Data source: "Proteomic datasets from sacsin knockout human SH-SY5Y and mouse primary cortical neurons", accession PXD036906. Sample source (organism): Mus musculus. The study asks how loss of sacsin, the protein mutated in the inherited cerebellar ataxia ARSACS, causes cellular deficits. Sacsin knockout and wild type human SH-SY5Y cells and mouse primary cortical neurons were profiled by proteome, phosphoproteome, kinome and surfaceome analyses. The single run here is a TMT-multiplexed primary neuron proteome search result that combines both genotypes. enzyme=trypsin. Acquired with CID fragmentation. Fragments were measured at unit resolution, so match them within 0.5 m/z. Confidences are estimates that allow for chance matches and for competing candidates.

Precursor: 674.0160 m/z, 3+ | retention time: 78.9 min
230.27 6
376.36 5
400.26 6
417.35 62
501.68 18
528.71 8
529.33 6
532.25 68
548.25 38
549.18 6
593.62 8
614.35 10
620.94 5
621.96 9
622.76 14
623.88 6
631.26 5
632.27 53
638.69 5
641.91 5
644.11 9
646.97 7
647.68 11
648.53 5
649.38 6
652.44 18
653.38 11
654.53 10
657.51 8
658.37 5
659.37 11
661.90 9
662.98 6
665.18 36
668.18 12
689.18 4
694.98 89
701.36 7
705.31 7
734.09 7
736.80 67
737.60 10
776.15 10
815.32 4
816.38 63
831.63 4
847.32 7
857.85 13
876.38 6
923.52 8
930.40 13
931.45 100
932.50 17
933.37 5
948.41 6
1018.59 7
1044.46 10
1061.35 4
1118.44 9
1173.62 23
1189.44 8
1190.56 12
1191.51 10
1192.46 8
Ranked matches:
1) [TMT6plex]-ESADTLRLELDGGQMR 0.99
Mods: a TMT 6/10/11-plex tag on the N-terminus | Mass error: +0.2 ppm | Explained intensity: 32% | Bond coverage: 7 of 15 | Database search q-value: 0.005 | Precursor neutral mass: 2019.026 Da | Order taken from the database: S2-D4, T5-R7, L8-E9, L10-D11, G12-Q14
Explained peaks:
230.27 6 unassigned
376.36 5 unassigned
400.26 6 unassigned
417.35 62 unassigned
501.68 18 unassigned
528.71 8 unassigned
529.33 6 unassigned
532.25 68 unassigned
548.25 38 y5
549.18 6 y5+i
593.62 8 unassigned
614.35 10 unassigned
620.94 5 unassigned
621.96 9 unassigned
622.76 14 b9^2
623.88 6 unassigned
631.26 5 unassigned
632.27 53 b4
638.69 5 unassigned
641.91 5 unassigned
644.11 9 unassigned
646.97 7 unassigned
647.68 11 unassigned
648.53 5 unassigned
649.38 6 unassigned
652.44 18 unassigned
653.38 11 unassigned
654.53 10 unassigned
657.51 8 unassigned
658.37 5 unassigned
659.37 11 unassigned
661.90 9 unassigned
662.98 6 unassigned
665.18 36 unassigned
668.18 12 p-H2O^3
689.18 4 unassigned
694.98 89 y12^2
701.36 7 unassigned
705.31 7 a5
734.09 7 unassigned
736.80 67 b11^2
737.60 10 unassigned
776.15 10 y7
815.32 4 unassigned
816.38 63 unassigned
831.63 4 y15^2
847.32 7 unassigned
857.85 13 b14^2
876.38 6 unassigned
923.52 8 b15^2
930.40 13 unassigned
931.45 100 unassigned
932.50 17 unassigned
933.37 5 unassigned
948.41 6 unassigned
1018.59 7 y9
1044.46 10 unassigned
1061.35 4 unassigned
1118.44 9 unassigned
1173.62 23 unassigned
1189.44 8 unassigned
1190.56 12 unassigned
1191.51 10 unassigned
1192.46 8 unassigned